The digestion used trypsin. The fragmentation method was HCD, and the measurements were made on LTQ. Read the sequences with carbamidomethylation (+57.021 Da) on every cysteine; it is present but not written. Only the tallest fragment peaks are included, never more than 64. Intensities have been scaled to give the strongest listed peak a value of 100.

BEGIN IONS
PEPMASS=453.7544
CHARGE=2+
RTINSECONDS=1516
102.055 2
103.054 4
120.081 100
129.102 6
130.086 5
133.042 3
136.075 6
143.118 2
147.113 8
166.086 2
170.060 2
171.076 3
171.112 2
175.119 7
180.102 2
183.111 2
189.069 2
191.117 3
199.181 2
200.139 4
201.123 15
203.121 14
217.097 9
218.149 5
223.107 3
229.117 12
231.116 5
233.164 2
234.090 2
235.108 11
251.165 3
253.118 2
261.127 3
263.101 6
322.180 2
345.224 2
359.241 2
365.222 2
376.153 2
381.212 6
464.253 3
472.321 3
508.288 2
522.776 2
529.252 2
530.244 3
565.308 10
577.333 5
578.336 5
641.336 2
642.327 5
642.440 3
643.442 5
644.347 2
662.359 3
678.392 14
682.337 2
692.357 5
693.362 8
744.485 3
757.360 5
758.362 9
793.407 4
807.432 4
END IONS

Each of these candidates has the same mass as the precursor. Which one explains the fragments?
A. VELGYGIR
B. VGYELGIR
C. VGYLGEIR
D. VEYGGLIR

A: VELGYGIR.

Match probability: 0.99
What each peak is: 201.123 (a2) | 678.392 (y6) | 229.117 (b2) | 565.308 (y5) | 175.119 (y1) | 381.212 (b4-H2O) | 136.075 (imm Y) | 807.432 (y7) | 508.288 (y4) | 345.224 (y3) | 102.055 (imm E)